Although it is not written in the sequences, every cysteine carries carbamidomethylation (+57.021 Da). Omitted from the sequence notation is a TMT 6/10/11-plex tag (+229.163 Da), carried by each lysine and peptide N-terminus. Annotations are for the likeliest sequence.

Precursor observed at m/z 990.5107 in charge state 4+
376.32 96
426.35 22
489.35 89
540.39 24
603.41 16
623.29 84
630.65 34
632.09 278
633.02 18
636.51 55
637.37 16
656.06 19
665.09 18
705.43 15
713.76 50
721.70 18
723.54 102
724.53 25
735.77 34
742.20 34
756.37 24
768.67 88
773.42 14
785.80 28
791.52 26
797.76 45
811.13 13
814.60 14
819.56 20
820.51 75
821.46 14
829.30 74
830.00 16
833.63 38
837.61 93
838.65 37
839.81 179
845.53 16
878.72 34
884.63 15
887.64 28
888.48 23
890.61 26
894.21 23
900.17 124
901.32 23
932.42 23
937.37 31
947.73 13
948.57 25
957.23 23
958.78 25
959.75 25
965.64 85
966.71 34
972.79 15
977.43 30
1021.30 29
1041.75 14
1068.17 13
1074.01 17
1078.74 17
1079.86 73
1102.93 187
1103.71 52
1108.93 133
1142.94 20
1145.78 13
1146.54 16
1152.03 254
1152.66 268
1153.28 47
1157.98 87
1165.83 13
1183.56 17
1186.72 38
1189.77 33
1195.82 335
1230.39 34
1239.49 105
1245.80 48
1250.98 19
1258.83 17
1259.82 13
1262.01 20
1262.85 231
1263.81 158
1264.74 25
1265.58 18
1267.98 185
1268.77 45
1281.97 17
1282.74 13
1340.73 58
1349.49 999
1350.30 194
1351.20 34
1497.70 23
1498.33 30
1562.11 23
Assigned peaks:
376.32	y1 +K
489.35	y2 +I
636.51	y3 +F
723.54	y4 +S
837.61	y5 +N
965.64	y6 +Q
1262.85	y9 +PSL
632.09	y9++
878.72	y14++
957.23	b17++
1102.93	b19++ +QY
1152.03	b20++ +V
1195.82	b21++ +S
1239.49	b22++ +S
1267.98	b23++ +G
1349.49	b24++ +Y
1497.70	b27++ +PSL
819.56	y5-H2O
820.51	y5-NH3
1245.80	y9-NH3
637.37	y3 iso1
724.53	y4 iso1
821.46	y5-NH3 iso1
838.65	y5 iso1
966.71	y6 iso1
1263.81	y9 iso1
Candidates:
* ASSQPTVSGNTSLTTNHQYVSSGYPSLQNSFIK - 99%
Mods: only the fixed ones
Precursor error: +0.6 ppm
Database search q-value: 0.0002
Organism: Homo sapiens
Residues the ladder does not order: A1-H17, Q18-Y19, P25-L27

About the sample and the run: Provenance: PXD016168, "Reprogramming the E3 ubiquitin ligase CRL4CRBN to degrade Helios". Derived from Homo sapiens. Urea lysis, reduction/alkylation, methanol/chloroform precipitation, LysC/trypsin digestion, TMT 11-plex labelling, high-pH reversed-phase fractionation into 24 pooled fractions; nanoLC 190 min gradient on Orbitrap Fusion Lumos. Sample conditions: run type: fraction series; strain: Jurkat; material: cells; health: T-cell acute lymphoblastic leukemia cell line; time: 4 hours; tmt channels: vehicle (DMSO) x3, ALV1 1 µM, ALV2 1 µM; fraction: 18. Protease for the digest: trypsin. The instrument was Orbitrap Fusion Lumos, and the fragmentation method was CID. Fragment masses are of low resolution, good to about 0.5 m/z.